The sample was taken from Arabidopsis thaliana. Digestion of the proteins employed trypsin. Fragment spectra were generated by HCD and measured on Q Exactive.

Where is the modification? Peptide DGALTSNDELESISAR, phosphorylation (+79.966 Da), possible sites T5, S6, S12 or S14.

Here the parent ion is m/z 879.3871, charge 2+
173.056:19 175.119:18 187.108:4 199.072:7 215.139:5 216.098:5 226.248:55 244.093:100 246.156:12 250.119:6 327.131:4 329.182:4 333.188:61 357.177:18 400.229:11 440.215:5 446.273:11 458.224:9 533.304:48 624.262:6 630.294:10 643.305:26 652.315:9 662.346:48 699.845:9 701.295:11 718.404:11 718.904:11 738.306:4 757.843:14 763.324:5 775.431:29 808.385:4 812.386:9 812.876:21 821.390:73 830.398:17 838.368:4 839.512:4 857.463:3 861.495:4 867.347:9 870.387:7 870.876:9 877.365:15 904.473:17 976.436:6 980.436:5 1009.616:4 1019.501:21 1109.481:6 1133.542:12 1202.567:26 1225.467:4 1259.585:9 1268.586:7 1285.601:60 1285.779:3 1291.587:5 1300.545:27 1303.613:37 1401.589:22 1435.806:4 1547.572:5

The modification resides on S6; written in full, DGALTS(ph)NDELESISAR. Compatible with b5 at 458.224 and y11 at 1300.545: S6. Not compatible: T5. y5 at 533.304, y6 at 662.346 and y7 at 775.431: consistent with S6, not with S12. Looking at y3 at 333.188, y5 at 533.304 and y6 at 662.346, the match is with S6, not with S14.

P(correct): 99%
Peak identities:
173.056: b2
175.119: y1
215.139: int. LT
216.098: a3
244.093: b3
246.156: y2
329.182: a4
333.188: y3
357.177: b4
440.215: b5-H2O
446.273: y4
458.224: b5
533.304: y5
652.315: y12-H3PO4++
662.346: y6
701.295: y12++
757.843: y13++
775.431: y7
830.398: precursor-H3PO4++
870.876: precursor-NH3++
904.473: y8
1019.501: y9
1133.542: y10
1202.567: y11-H3PO4
1225.467: b11
1300.545: y11
1303.613: y12-H3PO4
1401.589: y12